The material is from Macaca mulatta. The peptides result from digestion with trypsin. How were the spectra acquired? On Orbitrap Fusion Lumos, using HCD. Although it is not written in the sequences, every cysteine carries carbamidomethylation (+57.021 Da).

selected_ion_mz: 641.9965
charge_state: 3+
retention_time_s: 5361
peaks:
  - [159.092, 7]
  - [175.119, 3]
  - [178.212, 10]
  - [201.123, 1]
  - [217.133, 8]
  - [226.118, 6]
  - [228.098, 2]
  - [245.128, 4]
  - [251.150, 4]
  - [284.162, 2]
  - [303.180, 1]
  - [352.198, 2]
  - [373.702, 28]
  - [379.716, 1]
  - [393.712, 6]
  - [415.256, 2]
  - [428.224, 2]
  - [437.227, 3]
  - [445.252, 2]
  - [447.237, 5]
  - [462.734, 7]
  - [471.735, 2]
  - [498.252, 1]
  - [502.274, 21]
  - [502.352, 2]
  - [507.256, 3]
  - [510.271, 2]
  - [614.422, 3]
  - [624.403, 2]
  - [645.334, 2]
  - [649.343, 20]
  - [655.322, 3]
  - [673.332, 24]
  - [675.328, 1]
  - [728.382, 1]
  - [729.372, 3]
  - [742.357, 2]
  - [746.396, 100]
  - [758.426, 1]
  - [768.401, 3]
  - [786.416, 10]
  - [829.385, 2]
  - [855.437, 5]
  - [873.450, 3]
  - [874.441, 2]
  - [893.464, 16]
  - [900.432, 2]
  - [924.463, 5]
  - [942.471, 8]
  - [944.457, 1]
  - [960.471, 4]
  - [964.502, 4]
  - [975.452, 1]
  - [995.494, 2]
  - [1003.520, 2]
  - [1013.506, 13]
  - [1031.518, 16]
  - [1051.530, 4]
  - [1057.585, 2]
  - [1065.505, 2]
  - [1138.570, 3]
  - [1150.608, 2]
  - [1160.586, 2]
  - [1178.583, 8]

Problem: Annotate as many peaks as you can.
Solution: 175.119 is y1, 201.123 is int IS, 217.133 is int FP-CO, 245.128 is int FP, 251.150 is b2, 303.180 is y2, 352.198 is b3, 373.702 is y7²⁺, 393.712 is b7²⁺, 428.224 is y4-NH3, 437.227 is b8²⁺, 445.252 is y4, 447.237 is y8²⁺, 471.735 is b9-H2O²⁺, 502.274 is y5, 507.256 is b10-H2O²⁺, 510.271 is b5, 645.334 is a6, 649.343 is y6, 655.322 is b6-H2O, 673.332 is b6, 729.372 is y7-NH3, 746.396 is y7, 758.426 is a7, 768.401 is b7-H2O, 786.416 is b7, 855.437 is b8-H2O, 873.450 is b8, 893.464 is y8, 942.471 is b9-H2O, 960.471 is b9, 964.502 is y9, 1003.520 is a10, 1013.506 is b10-H2O, 1031.518 is b10, 1051.530 is y10, 1138.570 is y11, 1160.586 is b11-H2O, 1178.583 is b11

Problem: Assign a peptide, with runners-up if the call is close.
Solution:
1) LHTTGYISSAFPFGAAQR	99%

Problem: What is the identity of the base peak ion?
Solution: Ion y7 is the peak at m/z 746.396: the last 7 residues (PFGAAQR), charge 1+.

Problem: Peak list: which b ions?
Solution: b2, b3, b5, b6, b7, b8, b9, b10 and b11.

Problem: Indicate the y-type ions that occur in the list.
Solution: y1, y2, y4, y5, y6, y7, y8, y9, y10 and y11.